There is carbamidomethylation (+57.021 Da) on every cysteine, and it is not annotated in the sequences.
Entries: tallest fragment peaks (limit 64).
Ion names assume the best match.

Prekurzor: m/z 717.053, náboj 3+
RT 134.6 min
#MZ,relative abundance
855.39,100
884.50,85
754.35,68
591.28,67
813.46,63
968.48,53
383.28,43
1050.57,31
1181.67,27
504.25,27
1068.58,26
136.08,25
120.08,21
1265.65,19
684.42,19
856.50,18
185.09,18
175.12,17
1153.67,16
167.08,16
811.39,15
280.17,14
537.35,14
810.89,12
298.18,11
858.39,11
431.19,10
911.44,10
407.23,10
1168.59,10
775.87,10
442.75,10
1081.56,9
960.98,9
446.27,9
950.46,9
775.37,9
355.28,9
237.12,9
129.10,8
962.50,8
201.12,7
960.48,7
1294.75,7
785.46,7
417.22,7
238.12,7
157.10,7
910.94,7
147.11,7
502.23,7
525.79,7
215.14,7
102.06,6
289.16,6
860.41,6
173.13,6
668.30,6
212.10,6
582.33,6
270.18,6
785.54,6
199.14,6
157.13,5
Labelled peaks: Imm-E = 102.06, Imm-F = 120.08, Imm-Y = 136.08, int. PS-CO = 157.10, int. PS-H2O = 167.08, int. SI-CO = 173.13, y1 = 175.12, int. PS = 185.09, int. SI = 201.12, int. LT = 215.14, int. PSI-H2O = 280.17, y2 = 289.16, int. PSI = 298.18, a3 = 355.28, b3 = 383.28, b7++ = 407.23, y3 = 417.22, int. PGFE = 431.19, b8++ = 442.75, int. PGFEA = 502.23, y4 = 504.25, b10-H2O++ = 525.79, b5 = 537.35, b11-H2O++ = 582.33, y5 = 591.28, b6 = 684.42, y6 = 754.35, b7 = 813.46, y7 = 855.39, a8 = 856.50, b8 = 884.50, y8-H2O = 950.46, y8 = 968.48, b10-H2O = 1050.57, b10 = 1068.58, y9 = 1081.56, a11 = 1153.67, y10 = 1168.59, b11 = 1181.67, y11 = 1265.65, b12 = 1294.75
Putative IDs:
#1 RLIPGFEAPSILTYSSQNR: confident, 99%
Chemical formula: C96H153N27O29
Calculated mass: 2148.1328 Da
Intensity explained: 83%
Backbone bonds with an ion: 15 of 18
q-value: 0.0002
Measured neutral mass: 2148.137 Da

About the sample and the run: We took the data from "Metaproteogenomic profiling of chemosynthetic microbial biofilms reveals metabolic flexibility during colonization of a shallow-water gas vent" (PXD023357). Conditions of this sample: organism: microbial mat metagenome (Epsilon- and Gammaproteobacteria); material: filamentous microbial biofilm; setting: shallow-water marine gas vent, about 3 m depth; extract: total protein, Laemmli buffer and urea, in-gel trypsin digest; method: label-free nanoLC-MS/MS, C18, Q Exactive HF, data-dependent acquisition. Protease: trypsin.